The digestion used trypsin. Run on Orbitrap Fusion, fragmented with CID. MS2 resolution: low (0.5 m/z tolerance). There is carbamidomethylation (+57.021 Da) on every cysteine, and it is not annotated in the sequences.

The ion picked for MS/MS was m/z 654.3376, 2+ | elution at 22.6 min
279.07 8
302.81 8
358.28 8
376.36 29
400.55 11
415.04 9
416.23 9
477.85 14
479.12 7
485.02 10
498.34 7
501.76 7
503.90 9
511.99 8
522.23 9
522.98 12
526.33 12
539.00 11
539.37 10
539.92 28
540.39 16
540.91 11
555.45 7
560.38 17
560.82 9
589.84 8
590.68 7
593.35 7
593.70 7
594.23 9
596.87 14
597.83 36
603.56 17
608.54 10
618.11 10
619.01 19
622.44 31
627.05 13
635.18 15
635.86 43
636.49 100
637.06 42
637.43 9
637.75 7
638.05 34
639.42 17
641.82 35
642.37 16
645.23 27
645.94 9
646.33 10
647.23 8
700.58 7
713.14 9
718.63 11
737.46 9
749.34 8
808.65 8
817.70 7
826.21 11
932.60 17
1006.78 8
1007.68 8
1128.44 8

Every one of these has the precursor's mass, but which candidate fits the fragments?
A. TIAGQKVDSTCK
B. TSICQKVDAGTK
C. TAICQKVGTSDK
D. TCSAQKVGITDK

B; TSICQKVDAGTK. Per candidate, the matched b and y ions number 3 for A, 10 for B, 2 for C and 2 for D.

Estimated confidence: 99%
Marked peaks: 358.28 is y4-H2O; 376.36 is y4; 503.90 is y9^2; 560.38 is y10^2; 645.23 is precursor-H2O^2; 932.60 is b8